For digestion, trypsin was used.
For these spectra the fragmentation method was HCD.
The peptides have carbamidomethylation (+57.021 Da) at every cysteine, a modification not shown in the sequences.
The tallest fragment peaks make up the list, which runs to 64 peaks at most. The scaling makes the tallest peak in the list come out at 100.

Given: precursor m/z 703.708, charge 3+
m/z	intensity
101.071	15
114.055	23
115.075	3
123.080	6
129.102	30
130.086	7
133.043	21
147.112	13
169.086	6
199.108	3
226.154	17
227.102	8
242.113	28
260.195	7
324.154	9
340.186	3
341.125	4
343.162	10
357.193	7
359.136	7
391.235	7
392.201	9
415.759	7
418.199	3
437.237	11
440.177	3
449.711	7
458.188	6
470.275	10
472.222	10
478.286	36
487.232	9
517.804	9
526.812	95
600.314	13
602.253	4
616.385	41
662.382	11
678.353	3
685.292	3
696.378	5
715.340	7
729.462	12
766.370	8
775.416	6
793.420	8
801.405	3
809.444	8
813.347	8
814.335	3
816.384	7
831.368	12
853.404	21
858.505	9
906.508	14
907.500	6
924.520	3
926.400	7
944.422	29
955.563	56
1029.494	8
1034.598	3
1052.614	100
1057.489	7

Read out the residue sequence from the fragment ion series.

From precursor m/z 703.708 and charge 3+, the neutral mass comes to 2108.102 Da.

y series, C-terminal end first, starting from the mass of water plus a proton (19.018):
y1 147.112: +128.094 = K
y2 260.195: +113.083 = L/I
y3 391.235: +131.040 = M
y5 616.385: +225.150 = tentatively K + P, order unknown
y6 729.462: +113.077 = L/I
y7 858.505: +129.043 = E
y8 955.563: +97.058 = P
y9 1052.614: +97.051 = P
End of the y ladder to MH+: 1056.50 = an open gap

For the b series, read from the N-terminus and start from a proton (1.007):
b1 114.055: +113.048 = A with the terminal +42.01
b2 242.113: +128.058 = Q
b3 343.162: +101.049 = T
b4 458.188: +115.026 = D
b? 944.422: +486.234 = an open gap
b? 1057.489: +113.067 = L/I

Result: [Acetyl]-AQTD[gap 486.234]LPPEL[gap 225.150]MLK, incomplete where a mass is shown. Any L could be I.

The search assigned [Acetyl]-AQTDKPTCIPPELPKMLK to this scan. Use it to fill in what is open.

486.234 Da is KPTC[Carbamidomethyl], whose residues add up to 486.226.
225.150 Da is PK, whose residues add up to 225.148.
Whole peptide: calculated 2108.101 Da, measured 2108.102.

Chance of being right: 99%
Fragment ions: 1052.61: y9, 526.81: y9^2, 955.56: y8, 616.39: y5, 478.29: y8^2, 129.10: y1-18, 944.42: b8, 242.11: b2, 114.06: b1, 133.04: Imm-C(cam), 226.15: int(KP), 101.07: Imm-Q, 147.11: y1, 729.46: y6, 437.24: int(IPPE), 662.38: int(PPELPK), 472.22: int(PTCI), 343.16: b3, 470.28: int(LPKM), 487.23: int(KPTC), 858.51: y7, 324.15: int(PPE), 517.80: y9-18^2, 227.10: int(PE), 766.37: b7-18, 391.24: y3, 926.40: b8-18, 359.14: int(PTC), 1057.49: b9, 260.20: y2, 130.09: y1-17, 357.19: int(PKM), 458.19: b4, 696.38: int(PELPKM), 341.13: int(PTC-18), 1034.60: y9-18, 340.19: int(PEL), 440.18: b4-18, 199.11: int(PT)